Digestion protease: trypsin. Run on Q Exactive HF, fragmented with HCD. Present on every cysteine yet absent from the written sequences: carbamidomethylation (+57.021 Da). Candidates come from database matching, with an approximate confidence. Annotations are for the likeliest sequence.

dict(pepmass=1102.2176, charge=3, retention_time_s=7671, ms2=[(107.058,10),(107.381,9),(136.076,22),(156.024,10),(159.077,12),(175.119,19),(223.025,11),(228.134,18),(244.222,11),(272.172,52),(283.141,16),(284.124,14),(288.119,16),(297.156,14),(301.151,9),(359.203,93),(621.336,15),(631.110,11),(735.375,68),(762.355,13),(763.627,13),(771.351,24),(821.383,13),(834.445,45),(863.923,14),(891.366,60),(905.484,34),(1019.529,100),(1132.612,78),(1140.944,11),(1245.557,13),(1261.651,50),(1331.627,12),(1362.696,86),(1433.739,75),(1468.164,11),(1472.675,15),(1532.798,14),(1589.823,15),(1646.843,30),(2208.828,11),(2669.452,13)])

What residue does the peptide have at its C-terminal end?
Arginine [R].

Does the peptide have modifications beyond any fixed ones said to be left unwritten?
No, nothing to report.

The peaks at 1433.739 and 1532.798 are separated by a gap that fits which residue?
The match is valine (V): gap 99.059, residue mass 99.068.

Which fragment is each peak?
175.119 [y1]; 272.172 [y2]; 359.203 [y3]; 621.336 [y5]; 735.375 [y6]; 834.445 [y7]; 905.484 [y8]; 1019.529 [y9]; 1132.612 [y10]; 1261.651 [y11]; 1362.696 [y12]; 1433.739 [y13]; 1532.798 [y14]; 1589.823 [y15]; 1646.843 [y16]; 159.077 [b2]; 288.119 [b3]; 891.366 [b8]; 1245.557 [b12]; 1472.675 [b14]; 771.351 [b15-H2O²⁺]; 821.383 [b16-NH3²⁺]; 228.134 [LN internal]; 283.141 [NSV-H2O internal]; 301.151 [NSV internal]; 136.076 [Imm-Y]

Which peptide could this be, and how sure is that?
SAEYMTHAPLGSLNSVGGVATEINAVNYVSPR
Posterior probability: 99%